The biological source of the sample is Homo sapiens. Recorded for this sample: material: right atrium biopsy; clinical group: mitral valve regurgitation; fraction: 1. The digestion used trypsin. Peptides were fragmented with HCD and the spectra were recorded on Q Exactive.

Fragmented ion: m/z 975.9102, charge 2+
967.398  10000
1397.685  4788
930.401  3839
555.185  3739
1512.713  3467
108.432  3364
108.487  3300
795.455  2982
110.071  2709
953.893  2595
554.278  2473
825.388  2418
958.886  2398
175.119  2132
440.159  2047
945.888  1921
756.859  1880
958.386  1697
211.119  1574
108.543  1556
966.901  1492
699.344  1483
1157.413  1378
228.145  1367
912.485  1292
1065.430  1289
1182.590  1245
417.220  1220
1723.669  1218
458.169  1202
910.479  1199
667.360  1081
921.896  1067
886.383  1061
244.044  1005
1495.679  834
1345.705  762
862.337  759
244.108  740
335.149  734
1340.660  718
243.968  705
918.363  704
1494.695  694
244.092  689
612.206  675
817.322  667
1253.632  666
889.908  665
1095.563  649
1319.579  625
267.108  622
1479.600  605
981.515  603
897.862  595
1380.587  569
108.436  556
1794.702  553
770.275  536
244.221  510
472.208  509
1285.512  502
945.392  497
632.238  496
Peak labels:
175.119,y1
335.149,y2
472.208,y3
632.238,y4
817.322,y6
918.363,y7
1065.430,y8
1723.669,y14
862.337,y14++
228.145,b2
886.383,b8
1319.579,b12
1479.600,b13
211.119,b2-NH3
966.901,precursor-H2O++
967.398,precursor-NH3++
110.071,imm. H
Candidates:
* ARGPTC[Carbamidomethyl]NEFTGQC[Carbamidomethyl]HC[Carbamidomethyl]R 0.99
Modified residues: carbamidomethylation on C6, carbamidomethylation on C13 and carbamidomethylation on C15
Formula: C76H119N29O26S3
Monoisotopic mass: 1949.8043 Da
Precursor mass error: +0.8 ppm
Protein match: Laminin subunit beta-2 (LAMB2, P55268)
Protein's organism: Homo sapiens